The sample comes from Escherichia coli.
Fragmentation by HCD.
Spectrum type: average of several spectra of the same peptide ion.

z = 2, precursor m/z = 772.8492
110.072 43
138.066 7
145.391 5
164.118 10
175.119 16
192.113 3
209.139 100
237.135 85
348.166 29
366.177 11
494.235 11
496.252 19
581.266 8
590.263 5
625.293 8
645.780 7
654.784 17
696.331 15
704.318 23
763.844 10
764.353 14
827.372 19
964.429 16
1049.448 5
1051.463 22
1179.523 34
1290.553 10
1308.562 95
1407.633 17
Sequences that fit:
1. HVEGASHMAEGYTR (0.99)
Theoretical neutral mass: 1543.6838 Da; Share of listed intensity explained: 96%; Order taken from the database: G4-A5, G11-T13
Fragment ions: 110.072 imm H | 175.119 y1 | 209.139 a2 | 237.135 b2 | 348.166 b3-H2O | 366.177 b3 | 494.235 b5 | 496.252 y4 | 581.266 b6 | 590.263 y11(2+) | 625.293 y5 | 645.780 y12-H2O(2+) | 654.784 y12(2+) | 696.331 y6 | 704.318 y13(2+) | 763.844 p-H2O(2+) | 764.353 p-H2O(2+) 13C | 827.372 y7 | 964.429 y8 | 1049.448 b10 | 1051.463 y9 | 1179.523 y11 | 1290.553 y12-H2O | 1308.562 y12 | 1407.633 y13